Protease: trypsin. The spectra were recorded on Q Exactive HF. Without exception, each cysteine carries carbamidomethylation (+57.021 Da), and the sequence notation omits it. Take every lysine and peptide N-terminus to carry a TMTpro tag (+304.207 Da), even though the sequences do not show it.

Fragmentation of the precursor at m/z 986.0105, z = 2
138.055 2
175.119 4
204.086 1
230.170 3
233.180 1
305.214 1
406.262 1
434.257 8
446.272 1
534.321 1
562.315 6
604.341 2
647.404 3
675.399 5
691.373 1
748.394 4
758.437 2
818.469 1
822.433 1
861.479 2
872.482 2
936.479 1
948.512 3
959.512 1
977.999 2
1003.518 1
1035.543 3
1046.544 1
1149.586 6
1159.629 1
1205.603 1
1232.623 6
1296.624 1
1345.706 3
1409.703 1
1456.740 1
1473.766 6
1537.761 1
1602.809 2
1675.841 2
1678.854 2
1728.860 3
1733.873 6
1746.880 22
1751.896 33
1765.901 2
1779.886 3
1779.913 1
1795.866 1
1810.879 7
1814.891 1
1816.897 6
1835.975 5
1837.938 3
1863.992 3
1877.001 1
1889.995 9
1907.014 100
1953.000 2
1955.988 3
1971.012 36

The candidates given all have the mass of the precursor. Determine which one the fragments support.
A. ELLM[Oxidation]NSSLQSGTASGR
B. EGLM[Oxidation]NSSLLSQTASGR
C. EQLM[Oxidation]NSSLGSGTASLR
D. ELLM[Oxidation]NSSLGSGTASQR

Candidate C: EQLM[Oxidation]NSSLGSGTASLR. How many b and y ions does each candidate match? 3 for A, 3 for B, 17 for C and 4 for D.

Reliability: firm, 99%
Identified fragments:
y1	175.12
y4	446.27
y6	604.34
y7	691.37
y8	748.39
y9	861.48
y10	948.51
y11	1035.54
y12	1149.59
y13	1296.62
y14	1409.70
y15	1537.76
b1	434.26
b2	562.32
b3	675.40
b4	822.43
b5	936.48
y13-CH4SO	1232.62
y14-CH4SO	1345.71
y15-CH4SO	1473.77
b4-CH4SO	758.44
b5-CH4SO	872.48
b6-CH4SO	959.51
b7-CH4SO	1046.54
b8-CH4SO	1159.63
b15-NH3	1779.89
a1	406.26
a2	534.32
a3	647.40
precursor	1971.01
tag ion	305.21